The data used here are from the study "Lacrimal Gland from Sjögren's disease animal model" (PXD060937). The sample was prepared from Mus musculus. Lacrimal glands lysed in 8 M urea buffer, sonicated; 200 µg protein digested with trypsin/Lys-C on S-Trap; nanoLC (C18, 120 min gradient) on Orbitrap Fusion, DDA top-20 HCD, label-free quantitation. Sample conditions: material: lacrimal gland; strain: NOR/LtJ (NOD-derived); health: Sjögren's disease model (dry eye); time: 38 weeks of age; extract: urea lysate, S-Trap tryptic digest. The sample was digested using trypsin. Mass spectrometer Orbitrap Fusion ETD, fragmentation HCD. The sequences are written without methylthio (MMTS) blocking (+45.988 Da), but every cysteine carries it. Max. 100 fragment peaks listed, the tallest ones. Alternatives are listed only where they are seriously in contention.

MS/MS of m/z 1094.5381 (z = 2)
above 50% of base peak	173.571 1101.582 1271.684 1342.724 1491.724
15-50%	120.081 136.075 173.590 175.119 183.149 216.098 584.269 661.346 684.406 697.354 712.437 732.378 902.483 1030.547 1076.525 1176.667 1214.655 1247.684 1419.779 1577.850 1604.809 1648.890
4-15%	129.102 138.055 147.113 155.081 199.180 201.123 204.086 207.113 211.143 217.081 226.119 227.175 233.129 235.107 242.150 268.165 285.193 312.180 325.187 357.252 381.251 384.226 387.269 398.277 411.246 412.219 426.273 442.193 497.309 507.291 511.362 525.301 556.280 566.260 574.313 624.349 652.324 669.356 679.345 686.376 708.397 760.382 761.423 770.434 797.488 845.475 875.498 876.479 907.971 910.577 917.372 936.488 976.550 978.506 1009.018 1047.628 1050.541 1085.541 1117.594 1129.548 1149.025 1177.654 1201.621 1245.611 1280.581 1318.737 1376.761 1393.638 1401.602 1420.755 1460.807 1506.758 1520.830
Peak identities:
1491.724 y14
1101.582 y10
1271.684 y12
1342.724 y13
175.119 y1
1030.547 y9
902.483 y8
732.378 y6
136.075 Imm-Y
1604.809 y15
584.269 b7
661.346 y5
183.149 int PL-CO
697.354 b8
1214.655 y11
679.345 b8-H2O
312.180 y2
211.143 int PL
936.488 y18(2+)
566.260 b7-H2O
669.356 a8
574.313 y4
411.246 y3
242.150 int AGI
907.971 y17(2+)
227.175 int LL
268.165 int GPL
381.251 int GPLL
1085.541 parent-H2O(2+)
199.180 int LL-CO
845.475 y7
155.081 int GP
917.372 b10
325.187 int GGPL
Likeliest peptide: GDSGGPLLCAGIAQGIASYVHR [almost certain, 99%]
Calculated mass: 2187.0565 Da
Precursor mass error: +2.4 ppm
Intensity explained: 51%
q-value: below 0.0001
Source protein: Chymase (Cma1, P21844)
Species: Mus musculus
Measured neutral mass: 2187.062 Da